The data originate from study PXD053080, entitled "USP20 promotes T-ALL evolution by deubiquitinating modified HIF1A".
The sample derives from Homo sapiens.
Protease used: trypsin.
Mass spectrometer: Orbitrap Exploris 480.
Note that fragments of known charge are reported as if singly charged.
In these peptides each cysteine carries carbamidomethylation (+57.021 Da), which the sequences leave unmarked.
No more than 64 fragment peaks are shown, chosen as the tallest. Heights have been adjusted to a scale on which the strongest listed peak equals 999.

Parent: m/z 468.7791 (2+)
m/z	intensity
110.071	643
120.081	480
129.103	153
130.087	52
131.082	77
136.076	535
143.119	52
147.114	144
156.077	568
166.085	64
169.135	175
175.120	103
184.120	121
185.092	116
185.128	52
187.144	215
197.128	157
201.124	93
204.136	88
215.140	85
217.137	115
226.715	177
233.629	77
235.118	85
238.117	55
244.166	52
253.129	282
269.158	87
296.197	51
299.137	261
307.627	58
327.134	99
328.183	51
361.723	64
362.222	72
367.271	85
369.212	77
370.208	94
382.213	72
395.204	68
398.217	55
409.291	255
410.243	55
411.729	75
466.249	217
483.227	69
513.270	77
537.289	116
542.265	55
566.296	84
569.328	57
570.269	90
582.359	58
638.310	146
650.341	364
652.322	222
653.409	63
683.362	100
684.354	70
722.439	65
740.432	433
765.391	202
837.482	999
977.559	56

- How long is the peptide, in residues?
  The peptide is 9 residues long.

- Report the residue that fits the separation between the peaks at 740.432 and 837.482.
  The separation is 97.050, consistent with proline (P) at residue mass 97.053.

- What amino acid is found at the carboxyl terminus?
  That is histidine (H).

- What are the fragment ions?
  110.071: imm H, 156.077: y1, 169.135: a2, 197.128: b2, 269.158: y2, 369.212: internal-PSAL, 370.208: y3, 410.243: y8-H2O^2, 569.328: internal-PSALVT, 582.359: y5, 740.432: y7, 837.482: y8

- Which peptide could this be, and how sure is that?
  VPSALVTLH
Probability: 99%

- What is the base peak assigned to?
  What appears at m/z 837.482 is y8, namely the last 8 residues (PSALVTLH), charge 1+.

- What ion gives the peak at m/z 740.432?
  The peak at m/z 740.432 is the ion y7, which here means the last 7 residues (SALVTLH), charge 1+.

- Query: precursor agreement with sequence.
  Error -0.4 ppm vs. calculated m/z 468.7793.